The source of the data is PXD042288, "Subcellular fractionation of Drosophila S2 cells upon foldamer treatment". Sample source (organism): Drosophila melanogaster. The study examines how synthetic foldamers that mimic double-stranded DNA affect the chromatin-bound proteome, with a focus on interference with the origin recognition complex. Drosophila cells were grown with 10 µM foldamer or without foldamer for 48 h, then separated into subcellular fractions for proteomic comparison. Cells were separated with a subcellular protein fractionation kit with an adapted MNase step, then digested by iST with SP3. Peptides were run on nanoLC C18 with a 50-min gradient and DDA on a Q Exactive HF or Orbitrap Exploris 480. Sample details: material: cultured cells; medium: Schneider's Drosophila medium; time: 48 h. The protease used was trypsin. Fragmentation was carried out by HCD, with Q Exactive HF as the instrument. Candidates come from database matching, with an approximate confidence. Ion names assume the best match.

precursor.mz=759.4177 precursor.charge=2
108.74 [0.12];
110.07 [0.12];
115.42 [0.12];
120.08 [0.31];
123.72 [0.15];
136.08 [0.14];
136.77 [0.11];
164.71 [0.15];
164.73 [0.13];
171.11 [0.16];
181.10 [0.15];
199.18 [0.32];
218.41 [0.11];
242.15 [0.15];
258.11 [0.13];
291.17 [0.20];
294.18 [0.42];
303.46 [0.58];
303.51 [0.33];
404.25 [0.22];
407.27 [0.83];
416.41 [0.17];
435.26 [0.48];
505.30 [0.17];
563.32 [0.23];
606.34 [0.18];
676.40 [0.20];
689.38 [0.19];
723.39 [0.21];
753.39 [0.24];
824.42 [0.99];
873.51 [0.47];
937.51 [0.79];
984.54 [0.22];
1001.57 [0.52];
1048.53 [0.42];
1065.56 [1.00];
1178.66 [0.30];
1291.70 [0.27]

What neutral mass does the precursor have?
By the relation M = (m/z − 1.00728) × 2, M is 1516.821 Da.

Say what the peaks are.
291.17 y3
404.25 y4
505.30 y5
753.39 y7
824.42 y8
937.51 y9
1178.66 y11
689.38 y7-CH4SO
873.51 y9-CH4SO
1001.57 y10-CH4SO
435.26 b4-H2O
563.32 b5-H2O
171.11 LG internal
242.15 IQ internal

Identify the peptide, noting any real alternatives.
{"EPLIQIAM[Oxidation]TTLGSK": "firm"}

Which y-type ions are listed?
y3, y4, y5, y7, y8, y9 and y11.

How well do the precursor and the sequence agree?
Referenced to the computed m/z of 759.4158, the error is +2.5 ppm.